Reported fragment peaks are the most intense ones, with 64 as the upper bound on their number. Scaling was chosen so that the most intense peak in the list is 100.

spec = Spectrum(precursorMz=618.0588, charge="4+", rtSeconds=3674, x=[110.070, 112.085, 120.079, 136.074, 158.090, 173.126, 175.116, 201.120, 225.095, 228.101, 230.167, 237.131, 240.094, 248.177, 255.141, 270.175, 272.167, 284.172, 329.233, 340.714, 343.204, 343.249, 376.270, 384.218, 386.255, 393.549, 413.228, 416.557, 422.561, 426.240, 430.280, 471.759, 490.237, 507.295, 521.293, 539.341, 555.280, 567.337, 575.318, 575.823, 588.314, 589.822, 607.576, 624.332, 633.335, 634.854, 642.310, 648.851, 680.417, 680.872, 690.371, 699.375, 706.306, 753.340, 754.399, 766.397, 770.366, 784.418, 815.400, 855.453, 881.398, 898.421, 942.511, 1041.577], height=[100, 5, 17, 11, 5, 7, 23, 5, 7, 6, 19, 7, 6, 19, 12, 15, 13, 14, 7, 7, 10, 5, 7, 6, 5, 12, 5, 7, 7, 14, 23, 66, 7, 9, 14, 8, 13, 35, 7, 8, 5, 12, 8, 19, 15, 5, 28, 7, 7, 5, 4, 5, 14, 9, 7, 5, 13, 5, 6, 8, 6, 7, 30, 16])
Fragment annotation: y1 +R = 175.116, y2 +P = 272.167, y3 +A = 343.204, y4 +M(ox) = 490.237, y6 +SE = 706.306, b1 +(tmt)-V = 329.233, b2 +T = 430.280, b3 +H = 567.337, b3²⁺ = 284.172, b4 +L = 680.417, b4²⁺ = 340.714, b6 +FD = 942.511, b6²⁺ = 471.759, b7 +V = 1041.577, b7²⁺ = 521.293, b8²⁺ +H = 589.822, b8³⁺ = 393.549, b9²⁺ +S = 633.335, b9³⁺ = 422.561, b11²⁺ +LE = 754.399, y1-NH3 = 158.090, y2-NH3 = 255.141, y4-CH4SO = 426.240, y5-CH4SO = 555.280, y6-CH4SO = 642.310, y7-CH4SO = 770.366, y8-CH4SO = 898.421, b9-H2O²⁺ = 624.332, b10-H2O²⁺ = 680.872, a3 = 539.341, int. SL-CO = 173.126, int. SL = 201.120, int. HS = 225.095, int. VH = 237.131, H immonium = 110.070, R-NH3 immonium = 112.085, F immonium = 120.079, intact tag = 230.167
Best hit: (tmt)-VTHLFDVHSLEQQSEM(ox)APR, near certain, 99%
Modified residues: a TMT 6/10/11-plex tag on the N-terminus and oxidation on M16 | Formula: C104[13C]4H170N29[15N]O34S | Mass error: -10.5 ppm | Matched intensity: 77% | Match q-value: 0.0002 | Source protein: Ubiquitin carboxyl-terminal hydrolase 30 (Usp30, Q3UN04) | Protein's organism: Mus musculus | Residues whose order the peaks leave open: F5-D6, L10-E11, S14-E15

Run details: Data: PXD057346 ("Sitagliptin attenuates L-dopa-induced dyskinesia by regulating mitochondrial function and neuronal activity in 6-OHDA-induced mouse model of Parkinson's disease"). Organism(s): Mus musculus. Sample details: run type: fraction series; material: striatum; mixed conditions: vehicle + L-dopa and sitagliptin + L-dopa; fraction: fraction 11. Proteins were subjected to digestion with trypsin. Setup: Orbitrap Exploris 240, HCD.